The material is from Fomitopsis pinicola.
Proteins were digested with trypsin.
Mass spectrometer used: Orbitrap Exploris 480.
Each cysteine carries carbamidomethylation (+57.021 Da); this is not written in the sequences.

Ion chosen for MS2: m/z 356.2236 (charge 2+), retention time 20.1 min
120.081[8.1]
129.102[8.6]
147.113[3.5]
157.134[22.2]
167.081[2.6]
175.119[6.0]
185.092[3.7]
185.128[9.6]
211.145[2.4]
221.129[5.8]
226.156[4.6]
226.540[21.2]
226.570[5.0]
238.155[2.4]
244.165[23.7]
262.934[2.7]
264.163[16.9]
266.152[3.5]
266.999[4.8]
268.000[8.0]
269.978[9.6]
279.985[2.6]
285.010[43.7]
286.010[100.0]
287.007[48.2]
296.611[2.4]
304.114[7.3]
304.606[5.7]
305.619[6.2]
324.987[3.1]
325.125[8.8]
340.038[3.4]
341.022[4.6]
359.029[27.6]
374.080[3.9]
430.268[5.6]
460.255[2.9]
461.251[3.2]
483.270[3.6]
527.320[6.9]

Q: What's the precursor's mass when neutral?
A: Evaluating 2 × (m/z − 1.00728) gives 710.433 Da.

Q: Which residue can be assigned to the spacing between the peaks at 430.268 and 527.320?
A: Taking the difference yields 97.052, in agreement with proline (P), residue mass 97.053.

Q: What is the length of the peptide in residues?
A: Peptide length = 7 residues.

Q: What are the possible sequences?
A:
- LAPSVPK - strong

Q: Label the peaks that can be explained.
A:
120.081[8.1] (?)
129.102[8.6] (y1-18)
147.113[3.5] (y1)
157.134[22.2] (a2)
167.081[2.6] (?)
175.119[6.0] (?)
185.092[3.7] (?)
185.128[9.6] (b2)
211.145[2.4] (?)
221.129[5.8] (?)
226.156[4.6] (y2-18)
226.540[21.2] (?)
226.570[5.0] (?)
238.155[2.4] (?)
244.165[23.7] (y2)
262.934[2.7] (?)
264.163[16.9] (y5^2)
266.152[3.5] (?)
266.999[4.8] (?)
268.000[8.0] (?)
269.978[9.6] (?)
279.985[2.6] (?)
285.010[43.7] (?)
286.010[100.0] (?)
287.007[48.2] (?)
296.611[2.4] (?)
304.114[7.3] (?)
304.606[5.7] (?)
305.619[6.2] (?)
324.987[3.1] (?)
325.125[8.8] (?)
340.038[3.4] (?)
341.022[4.6] (?)
359.029[27.6] (?)
374.080[3.9] (?)
430.268[5.6] (y4)
460.255[2.9] (?)
461.251[3.2] (?)
483.270[3.6] (?)
527.320[6.9] (y5)

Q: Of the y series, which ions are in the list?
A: y1, y2, y4 and y5.